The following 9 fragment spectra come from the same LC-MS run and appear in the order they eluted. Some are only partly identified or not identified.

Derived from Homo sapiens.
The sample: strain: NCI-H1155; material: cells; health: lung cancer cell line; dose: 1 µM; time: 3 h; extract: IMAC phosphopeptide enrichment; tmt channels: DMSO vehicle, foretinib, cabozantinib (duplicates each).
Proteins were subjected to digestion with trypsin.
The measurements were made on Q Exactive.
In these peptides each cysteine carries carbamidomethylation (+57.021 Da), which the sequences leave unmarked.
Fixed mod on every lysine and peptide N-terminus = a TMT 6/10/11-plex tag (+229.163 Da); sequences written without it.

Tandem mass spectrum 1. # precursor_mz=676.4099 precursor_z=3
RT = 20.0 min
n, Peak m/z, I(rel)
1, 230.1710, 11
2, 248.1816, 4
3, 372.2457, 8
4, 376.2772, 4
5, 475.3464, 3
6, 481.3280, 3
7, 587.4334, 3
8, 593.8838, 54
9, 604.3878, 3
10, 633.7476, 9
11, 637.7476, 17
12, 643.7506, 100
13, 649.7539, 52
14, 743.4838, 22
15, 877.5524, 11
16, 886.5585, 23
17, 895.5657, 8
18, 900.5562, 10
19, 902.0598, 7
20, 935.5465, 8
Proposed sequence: KSS[+79.9663]PQKEVK (0.95); else KS[+79.9663]SPQKEVK (0.05)
The fragments leave the site open.
PTMs: phosphorylation on S3; Formula: C76[13C]16H160N17[15N]4O26P; Protein match: Ubiquitin carboxyl-terminal hydrolase 14 (USP14, P54578)
Explained peaks (best match): y(1) +K (376.2772), y(2) +V (475.3464), y(3) +E (604.3878), y(4)(2+) +K (481.3280), y(6)(2+) +PQ (593.8838), b(1) +K (587.4334), b(3)-H3PO4 (743.4838), b(3)-H3PO4(2+) (372.2457), prec-H3PO4(3+) (643.7506), tag ion (230.1710)

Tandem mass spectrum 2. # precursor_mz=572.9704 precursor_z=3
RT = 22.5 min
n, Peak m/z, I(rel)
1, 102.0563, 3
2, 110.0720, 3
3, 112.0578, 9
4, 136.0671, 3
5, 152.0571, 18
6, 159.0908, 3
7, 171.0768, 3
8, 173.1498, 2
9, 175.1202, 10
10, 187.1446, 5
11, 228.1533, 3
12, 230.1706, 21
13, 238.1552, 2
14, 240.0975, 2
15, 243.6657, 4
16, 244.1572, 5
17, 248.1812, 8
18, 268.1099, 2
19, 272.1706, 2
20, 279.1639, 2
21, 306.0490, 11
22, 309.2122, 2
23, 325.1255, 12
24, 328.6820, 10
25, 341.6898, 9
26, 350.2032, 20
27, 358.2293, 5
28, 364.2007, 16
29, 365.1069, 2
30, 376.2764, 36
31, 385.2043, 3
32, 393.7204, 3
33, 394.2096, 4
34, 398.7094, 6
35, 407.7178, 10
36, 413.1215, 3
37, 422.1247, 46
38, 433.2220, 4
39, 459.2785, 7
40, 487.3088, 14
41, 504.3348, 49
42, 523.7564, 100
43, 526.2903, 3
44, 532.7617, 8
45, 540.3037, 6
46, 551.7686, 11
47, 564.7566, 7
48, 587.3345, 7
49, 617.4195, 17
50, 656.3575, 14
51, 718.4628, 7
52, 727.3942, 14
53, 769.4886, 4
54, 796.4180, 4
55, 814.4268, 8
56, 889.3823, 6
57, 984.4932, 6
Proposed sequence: QTQS[+79.9663]ASSTLQK (0.99)
PTMs: phosphorylation on S4; Formula: C63[13C]8H124N17[15N]2O27P; Protein match: Mitogen-activated protein kinase kinase kinase kinase 4 (MAP4K4, O95819)
Explained peaks: y(1) +K (376.2764), y(2) +Q (504.3348), y(3) +L (617.4195), y(3)(2+) (309.2122), y(4) +T (718.4628), b(1) +Q (358.2293), b(2) +T (459.2785), b(3) +Q (587.3345), y(2)-NH3 (487.3088), y(2)-NH3(2+) (244.1572), b(4)-H3PO4 (656.3575), b(5)-H3PO4 (727.3942), b(6)-H3PO4 (814.4268), tag ion (230.1706)

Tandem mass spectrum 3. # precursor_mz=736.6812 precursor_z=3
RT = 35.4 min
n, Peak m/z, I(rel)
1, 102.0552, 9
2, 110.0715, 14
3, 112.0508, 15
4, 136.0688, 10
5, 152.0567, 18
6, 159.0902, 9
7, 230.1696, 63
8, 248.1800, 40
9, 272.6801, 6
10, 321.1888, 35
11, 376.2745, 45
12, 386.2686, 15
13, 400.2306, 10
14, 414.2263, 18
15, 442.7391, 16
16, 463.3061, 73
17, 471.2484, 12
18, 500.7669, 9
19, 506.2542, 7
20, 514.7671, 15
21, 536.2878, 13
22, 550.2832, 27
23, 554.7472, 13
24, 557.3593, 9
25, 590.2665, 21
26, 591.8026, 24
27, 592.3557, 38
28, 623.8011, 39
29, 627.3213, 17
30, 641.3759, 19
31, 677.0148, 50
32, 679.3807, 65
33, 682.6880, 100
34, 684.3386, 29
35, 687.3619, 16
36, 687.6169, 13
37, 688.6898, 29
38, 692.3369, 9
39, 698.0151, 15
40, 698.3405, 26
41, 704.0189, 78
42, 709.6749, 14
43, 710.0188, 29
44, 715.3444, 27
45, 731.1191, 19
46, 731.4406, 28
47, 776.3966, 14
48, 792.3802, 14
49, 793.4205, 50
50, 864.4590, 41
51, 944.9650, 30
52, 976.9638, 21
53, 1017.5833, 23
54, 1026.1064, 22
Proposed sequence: RWS[+79.9663]WGGSAM[+15.9949]ANSESK (0.99)
PTMs: phosphorylation on S3 and oxidation on M9; Formula: C86[13C]8H145N24[15N]2O31PS; Protein match: MAP7 domain-containing protein 3 (MAP7D3, Q8IWC1)
Explained peaks: y(1) +K (376.2745), y(2) +S (463.3061), y(3) +E (592.3557), y(4) +S (679.3807), y(5) +N (793.4205), y(6) +A (864.4590), y(7)(2+) +M[+15.9949] (506.2542), b(1) +R (386.2686), y(5)-NH3 (776.3966), b(3)-H3PO4 (641.3759), b(3)-H3PO4(2+) (321.1888), b(4)-H3PO4(2+) (414.2263), b(5)-H3PO4(2+) (442.7391), b(6)-H3PO4(2+) (471.2484), b(7)-H3PO4(2+) (514.7671), b(7)-H2O(2+) (554.7472), b(8)-H3PO4(2+) (550.2832), b(8)-H2O(2+) (590.2665), b(9)-H3PO4(2+) (623.8011), prec-H3PO4(3+) (704.0189), prec-CH4SO(3+) (715.3444), imm(E) (102.0552), imm(W) (159.0902), tag ion (230.1696)

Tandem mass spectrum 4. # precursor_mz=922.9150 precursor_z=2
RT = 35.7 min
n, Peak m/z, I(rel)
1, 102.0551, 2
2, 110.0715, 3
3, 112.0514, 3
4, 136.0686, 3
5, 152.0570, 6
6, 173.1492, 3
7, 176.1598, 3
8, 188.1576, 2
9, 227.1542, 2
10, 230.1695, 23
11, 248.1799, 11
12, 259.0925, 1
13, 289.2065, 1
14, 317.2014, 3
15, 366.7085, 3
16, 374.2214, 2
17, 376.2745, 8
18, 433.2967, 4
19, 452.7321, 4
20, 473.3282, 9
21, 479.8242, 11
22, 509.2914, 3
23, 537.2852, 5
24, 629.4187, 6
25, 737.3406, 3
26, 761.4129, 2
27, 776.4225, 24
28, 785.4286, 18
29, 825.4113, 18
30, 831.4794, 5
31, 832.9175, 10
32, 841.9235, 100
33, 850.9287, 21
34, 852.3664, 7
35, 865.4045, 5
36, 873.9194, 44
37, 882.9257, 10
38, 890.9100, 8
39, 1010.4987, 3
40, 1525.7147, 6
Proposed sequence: SGYMS[+79.9663]DSDLM[+15.9949]GK (0.98)
PTMs: phosphorylation on S5 and oxidation on M10; Formula: C68[13C]8H124N15[15N]2O29PS2; Protein match: Neuron navigator 1 (NAV1, Q8NEY1)
Explained peaks: y(1) +K (376.2745), y(2) +G (433.2967), y(7) (1010.4987), b(1) +S (317.2014), b(2) +G (374.2214), b(3) +Y (537.2852), y(4)-CH4SO (629.4187), y(6)-CH4SO (831.4794), b(5)-H3PO4 (737.3406), b(6)-H3PO4 (852.3664), a(1) (289.2065), a(3) (509.2914), prec-H3PO4(2+) (873.9194), prec-CH4SO(2+) (890.9100), tag ion (230.1695)

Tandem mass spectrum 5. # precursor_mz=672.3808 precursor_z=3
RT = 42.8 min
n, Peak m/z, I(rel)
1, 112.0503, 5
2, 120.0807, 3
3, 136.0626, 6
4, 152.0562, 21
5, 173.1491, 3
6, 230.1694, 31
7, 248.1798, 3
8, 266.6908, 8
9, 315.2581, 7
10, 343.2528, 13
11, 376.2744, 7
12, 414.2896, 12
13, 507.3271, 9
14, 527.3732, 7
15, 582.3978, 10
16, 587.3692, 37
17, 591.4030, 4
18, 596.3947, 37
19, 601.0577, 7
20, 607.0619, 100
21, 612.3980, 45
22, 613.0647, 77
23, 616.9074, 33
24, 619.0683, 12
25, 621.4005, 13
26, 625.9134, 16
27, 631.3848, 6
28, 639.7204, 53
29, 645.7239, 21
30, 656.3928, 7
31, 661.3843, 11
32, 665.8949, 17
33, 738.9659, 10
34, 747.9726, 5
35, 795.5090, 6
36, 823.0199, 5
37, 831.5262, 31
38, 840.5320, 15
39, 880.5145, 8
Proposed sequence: IAIS[+79.9663]PLKS[+79.9663]PNK (0.99)
PTMs: phosphorylation on S4 and phosphorylation on S8; Formula: C77[13C]12H156N17[15N]3O27P2; Protein match: Protein lin-54 homolog (LIN54, Q6MZP7)
Explained peaks: y(1) +K (376.2744), y(3) +PN (587.3692), y(7)(2+) (661.3843), b(1) +I (343.2528), b(2) +A (414.2896), b(3) +I (527.3732), b(7)(2+) (631.3848), y(4)-H3PO4 (656.3928), y(5)-H3PO4(2+) (507.3271), y(7)-H3PO4(2+) (612.3980), b(4)-H3PO4 (596.3947), b(7)-H3PO4(2+) (582.3978), b(8)-H3PO4(2+) (665.8949), a(1) (315.2581), prec-H3PO4(3+) (639.7204), tag ion (230.1694)

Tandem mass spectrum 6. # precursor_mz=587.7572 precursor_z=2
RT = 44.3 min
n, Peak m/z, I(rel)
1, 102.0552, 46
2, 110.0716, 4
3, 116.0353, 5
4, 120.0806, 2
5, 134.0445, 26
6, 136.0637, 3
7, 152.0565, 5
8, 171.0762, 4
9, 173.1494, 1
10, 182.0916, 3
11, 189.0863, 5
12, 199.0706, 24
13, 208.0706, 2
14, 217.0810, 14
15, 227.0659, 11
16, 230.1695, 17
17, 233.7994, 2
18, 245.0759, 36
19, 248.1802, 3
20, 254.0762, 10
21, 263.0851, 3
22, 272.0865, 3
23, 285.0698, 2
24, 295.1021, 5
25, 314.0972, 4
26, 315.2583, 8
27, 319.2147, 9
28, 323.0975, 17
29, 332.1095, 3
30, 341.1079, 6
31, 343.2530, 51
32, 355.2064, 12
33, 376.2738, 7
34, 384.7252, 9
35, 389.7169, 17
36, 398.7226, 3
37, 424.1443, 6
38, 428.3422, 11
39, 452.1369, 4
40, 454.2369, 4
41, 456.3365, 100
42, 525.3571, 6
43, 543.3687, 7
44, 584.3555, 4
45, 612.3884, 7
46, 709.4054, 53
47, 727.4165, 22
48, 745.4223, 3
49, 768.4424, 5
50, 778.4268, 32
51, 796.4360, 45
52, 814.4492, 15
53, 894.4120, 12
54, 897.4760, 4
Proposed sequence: LISS[+79.9663]DSED (0.55); else LISSDS[+79.9663]ED (0.40)
The fragments leave the site open.
Protein match: Telomeric repeat-binding factor 1 (TERF1, P54274)
Explained peaks (best match): y(1) +D (134.0445), y(2) +E (263.0851), b(1) +L (343.2530), b(2) +I (456.3365), b(3) +S (543.3687), y(1)-H2O (116.0353), y(2)-H2O (245.0759), y(3)-H2O (332.1095), b(3)-H2O (525.3571), b(4)-H3PO4 (612.3884), b(5)-H3PO4 (727.4165), b(6)-H3PO4 (814.4492), b(6)-H2O (894.4120), a(1) (315.2583), a(2) (428.3422), int(SE-CO) (189.0863), int(SE-H2O) (199.0706), int(SE) (217.0810), imm(E) (102.0552), tag ion (230.1695)

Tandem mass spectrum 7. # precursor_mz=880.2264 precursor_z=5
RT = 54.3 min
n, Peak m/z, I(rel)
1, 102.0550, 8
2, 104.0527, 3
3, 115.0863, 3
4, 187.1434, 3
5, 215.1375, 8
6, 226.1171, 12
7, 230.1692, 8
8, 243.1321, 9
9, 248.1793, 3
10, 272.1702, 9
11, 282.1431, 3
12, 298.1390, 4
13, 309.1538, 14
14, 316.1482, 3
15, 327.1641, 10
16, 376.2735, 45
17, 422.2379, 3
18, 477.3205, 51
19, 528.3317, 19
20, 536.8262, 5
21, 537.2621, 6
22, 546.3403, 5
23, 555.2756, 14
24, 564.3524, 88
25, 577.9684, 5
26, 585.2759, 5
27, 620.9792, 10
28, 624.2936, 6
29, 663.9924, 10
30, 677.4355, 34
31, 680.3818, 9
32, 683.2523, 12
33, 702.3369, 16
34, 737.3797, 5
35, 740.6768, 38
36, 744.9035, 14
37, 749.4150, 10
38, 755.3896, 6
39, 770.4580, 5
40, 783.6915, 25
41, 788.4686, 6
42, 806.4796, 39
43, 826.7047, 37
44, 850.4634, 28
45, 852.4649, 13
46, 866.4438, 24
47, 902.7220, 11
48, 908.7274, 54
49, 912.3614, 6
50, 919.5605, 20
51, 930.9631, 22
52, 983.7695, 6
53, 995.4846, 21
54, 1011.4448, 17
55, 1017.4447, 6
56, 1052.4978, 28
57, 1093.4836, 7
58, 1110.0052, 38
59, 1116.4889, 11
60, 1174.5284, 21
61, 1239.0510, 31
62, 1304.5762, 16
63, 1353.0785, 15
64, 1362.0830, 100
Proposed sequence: RKEAEGTEEGGEEEDDEEMDPQTIDSLIELSTK (0.99)
PTMs: only the fixed ones; Formula: C174[13C]12H301N42[15N]3O74S; Protein match: Neurosecretory protein VGF (VGF, O15240)
Explained peaks: y(1) +K (376.2735), y(2) +T (477.3205), y(3) +S (564.3524), y(4) +L (677.4355), y(5) +E (806.4796), y(6) +I (919.5605), b(5)(2+) (536.8262), b(8)(2+) +GTE (680.3818), b(9)(2+) +E (744.9035), b(12)(2+) +GGE (866.4438), b(12)(3+) (577.9684), b(13)(2+) +E (930.9631), b(13)(3+) (620.9792), b(14)(2+) +E (995.4846), b(14)(3+) (663.9924), b(15)(3+) +D (702.3369), b(16)(3+) +D (740.6768), b(17)(3+) +E (783.6915), b(18)(3+) +E (826.7047), b(20)(3+) +MD (908.7274), b(22)(3+) +PQ (983.7695), b(23)(3+) +T (1017.4447), b(25)(3+) +ID (1093.4836), y(3)-H2O (546.3403), y(5)-H2O (788.4686), int(TI-CO) (187.1434), int(TI) (215.1375), int(PQ) (226.1171), int(IE) (243.1321), int(IDS-H2O) (298.1390), int(PQT-H2O) (309.1538), int(IDS) (316.1482), int(PQT) (327.1641), int(PQTID) (555.2756), imm(E) (102.0550), imm(M) (104.0527), tag ion (230.1692)

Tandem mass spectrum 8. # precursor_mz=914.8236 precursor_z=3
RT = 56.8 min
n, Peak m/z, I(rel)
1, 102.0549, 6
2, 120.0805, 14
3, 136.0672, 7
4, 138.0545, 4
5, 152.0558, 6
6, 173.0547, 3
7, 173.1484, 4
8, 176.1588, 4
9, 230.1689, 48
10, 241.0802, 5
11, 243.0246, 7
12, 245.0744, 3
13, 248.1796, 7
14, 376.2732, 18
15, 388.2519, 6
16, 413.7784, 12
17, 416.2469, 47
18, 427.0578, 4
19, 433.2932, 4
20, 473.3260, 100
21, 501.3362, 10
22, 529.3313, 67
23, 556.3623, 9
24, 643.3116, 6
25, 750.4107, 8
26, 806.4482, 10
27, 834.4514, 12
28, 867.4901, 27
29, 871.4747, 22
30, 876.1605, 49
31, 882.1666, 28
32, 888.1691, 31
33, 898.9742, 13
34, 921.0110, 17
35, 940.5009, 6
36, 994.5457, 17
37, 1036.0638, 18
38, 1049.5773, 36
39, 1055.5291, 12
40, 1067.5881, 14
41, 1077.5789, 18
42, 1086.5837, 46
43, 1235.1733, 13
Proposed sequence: WIPGAADDSKLEVFTT[+79.9663]PK (0.90); else WIPGAADDSKLEVFT[+79.9663]TPK (0.05)
The fragments leave the site open.
PTMs: phosphorylation on T16; Formula: C115[13C]12H200N24[15N]3O37P; Protein match: Protein ELYS (AHCTF1, Q8WYP5)
Explained peaks (best match): y(1) +K (376.2732), y(2) +P (473.3260), b(1) +W (416.2469), b(2) +I (529.3313), b(7) (940.5009), b(8) +D (1055.5291), b(10)(2+) +SK (750.4107), b(12)(2+) +LE (871.4747), b(13)(2+) +V (921.0110), b(14)(2+) +F (994.5457), y(3)-H3PO4 (556.3623), b(15)-H2O(2+) (1036.0638), b(16)-H3PO4(2+) (1086.5837), a(1) (388.2519), a(2) (501.3362), prec-H3PO4(3+) (882.1666), imm(E) (102.0549), imm(F) (120.0805), tag ion (230.1689)

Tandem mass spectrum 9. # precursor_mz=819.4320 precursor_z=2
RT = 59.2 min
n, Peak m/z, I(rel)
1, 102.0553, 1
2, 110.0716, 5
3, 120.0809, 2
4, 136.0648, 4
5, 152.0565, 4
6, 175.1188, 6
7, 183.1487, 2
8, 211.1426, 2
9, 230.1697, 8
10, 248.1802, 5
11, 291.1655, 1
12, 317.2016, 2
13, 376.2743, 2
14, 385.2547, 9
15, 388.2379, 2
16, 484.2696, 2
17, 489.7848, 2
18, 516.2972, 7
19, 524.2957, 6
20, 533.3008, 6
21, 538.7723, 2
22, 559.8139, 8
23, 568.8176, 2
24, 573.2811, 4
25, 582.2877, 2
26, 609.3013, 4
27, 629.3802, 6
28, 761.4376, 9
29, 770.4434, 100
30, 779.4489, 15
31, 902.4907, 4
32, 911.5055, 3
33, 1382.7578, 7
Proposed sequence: SAQIWSLAS[+79.9663]PLR (0.98)
PTMs: phosphorylation on S9; Formula: C68[13C]4H118N18[15N]O22P; Protein match: Zinc finger protein 445 (ZNF445, P59923)
Explained peaks: y(1) +R (175.1188), y(3) +PL (385.2547), b(1) +S (317.2016), b(2) +A (388.2379), b(3) +Q (516.2972), b(4) +I (629.3802), b(6) +WS (902.4907), y(8)-H3PO4 (911.5055), prec-H3PO4(2+) (770.4434), int(PL-CO) (183.1487), int(PL) (211.1426), tag ion (230.1697)